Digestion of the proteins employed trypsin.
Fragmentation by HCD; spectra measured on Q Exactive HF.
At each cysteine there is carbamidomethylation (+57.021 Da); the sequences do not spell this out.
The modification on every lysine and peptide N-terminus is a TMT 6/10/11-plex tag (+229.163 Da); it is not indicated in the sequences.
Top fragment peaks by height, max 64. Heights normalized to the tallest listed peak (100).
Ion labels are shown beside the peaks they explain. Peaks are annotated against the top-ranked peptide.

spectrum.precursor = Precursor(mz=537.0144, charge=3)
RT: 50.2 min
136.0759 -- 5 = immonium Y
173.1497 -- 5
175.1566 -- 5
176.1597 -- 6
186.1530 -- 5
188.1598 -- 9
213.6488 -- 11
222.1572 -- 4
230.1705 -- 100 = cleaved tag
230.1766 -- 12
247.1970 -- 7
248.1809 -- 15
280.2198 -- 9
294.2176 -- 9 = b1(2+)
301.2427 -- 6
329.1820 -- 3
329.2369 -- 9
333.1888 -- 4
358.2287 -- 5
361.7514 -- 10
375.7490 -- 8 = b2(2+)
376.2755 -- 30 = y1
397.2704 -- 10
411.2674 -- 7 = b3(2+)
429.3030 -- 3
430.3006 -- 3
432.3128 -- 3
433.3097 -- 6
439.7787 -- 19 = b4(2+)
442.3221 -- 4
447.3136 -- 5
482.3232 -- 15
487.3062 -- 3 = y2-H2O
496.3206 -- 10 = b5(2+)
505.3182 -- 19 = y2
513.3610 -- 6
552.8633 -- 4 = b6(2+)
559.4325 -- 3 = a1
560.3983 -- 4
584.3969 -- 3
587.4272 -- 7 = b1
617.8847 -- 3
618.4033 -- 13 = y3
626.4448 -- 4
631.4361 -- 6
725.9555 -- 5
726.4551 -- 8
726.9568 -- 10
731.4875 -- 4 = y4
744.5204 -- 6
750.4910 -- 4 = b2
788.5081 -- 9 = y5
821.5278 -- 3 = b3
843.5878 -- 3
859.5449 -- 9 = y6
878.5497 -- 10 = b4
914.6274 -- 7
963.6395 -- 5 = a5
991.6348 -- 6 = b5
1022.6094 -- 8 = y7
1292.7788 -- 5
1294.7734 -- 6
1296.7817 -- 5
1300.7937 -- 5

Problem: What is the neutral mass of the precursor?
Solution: 1608.021 Da, which is the difference m/z − 1.00728 multiplied by 3.

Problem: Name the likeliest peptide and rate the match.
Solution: KYAGLLEK
Posterior probability: 99%